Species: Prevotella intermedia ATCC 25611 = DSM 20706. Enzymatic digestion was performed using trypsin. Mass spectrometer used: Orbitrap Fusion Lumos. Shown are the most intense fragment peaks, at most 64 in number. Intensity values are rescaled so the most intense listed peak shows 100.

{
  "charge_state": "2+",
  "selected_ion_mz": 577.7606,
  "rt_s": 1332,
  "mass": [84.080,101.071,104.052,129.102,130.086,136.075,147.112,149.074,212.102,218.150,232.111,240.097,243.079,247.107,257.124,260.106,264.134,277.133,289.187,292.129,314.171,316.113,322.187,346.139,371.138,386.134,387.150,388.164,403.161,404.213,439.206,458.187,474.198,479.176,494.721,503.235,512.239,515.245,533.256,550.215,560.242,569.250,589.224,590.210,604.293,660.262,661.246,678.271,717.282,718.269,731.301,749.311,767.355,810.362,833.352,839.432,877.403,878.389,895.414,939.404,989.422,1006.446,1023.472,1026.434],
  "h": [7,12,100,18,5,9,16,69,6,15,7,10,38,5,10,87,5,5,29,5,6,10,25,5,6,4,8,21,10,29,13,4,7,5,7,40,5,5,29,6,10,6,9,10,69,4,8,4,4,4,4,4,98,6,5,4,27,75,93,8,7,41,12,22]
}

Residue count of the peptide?
Its length is 10 residues.

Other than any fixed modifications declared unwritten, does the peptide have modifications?
None to report.

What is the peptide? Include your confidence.
MQQYAEDAAK
Confidence: very high

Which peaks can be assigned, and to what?
104.05 = M immonium; 767.36 = y7; 895.41 = y8; 260.11 = b2; 878.39 = y8-NH3; 604.29 = y6; 1006.45 = y9-NH3; 503.24 = y9-H2O^2+; 243.08 = b2-NH3; 533.26 = y5; 404.21 = y4; 289.19 = y3; 877.40 = y8-H2O; 388.16 = b3; 129.10 = y1-H2O; 147.11 = y1; 218.15 = y2; 439.21 = y8-H2O^2+; 101.07 = Q immonium; 1023.47 = y9; 316.11 = int AED; 257.12 = int QQ; 136.08 = Y immonium; 387.15 = int AEDA; 84.08 = K-NH3 immonium; 232.11 = a2; 371.14 = b3-NH3; 569.25 = parent-NH3^2+; 292.13 = int QY; 130.09 = y1-NH3; 264.13 = int QY-CO; 515.25 = y5-H2O; 479.18 = int YAED; 512.24 = y9^2+

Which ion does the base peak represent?
The peak at m/z 104.052 is assigned to M immonium, which represents the immonium ion of methionine.

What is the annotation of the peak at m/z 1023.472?
m/z 1023.472 represents y9, namely the last 9 residues (QQYAEDAAK), charge 1+.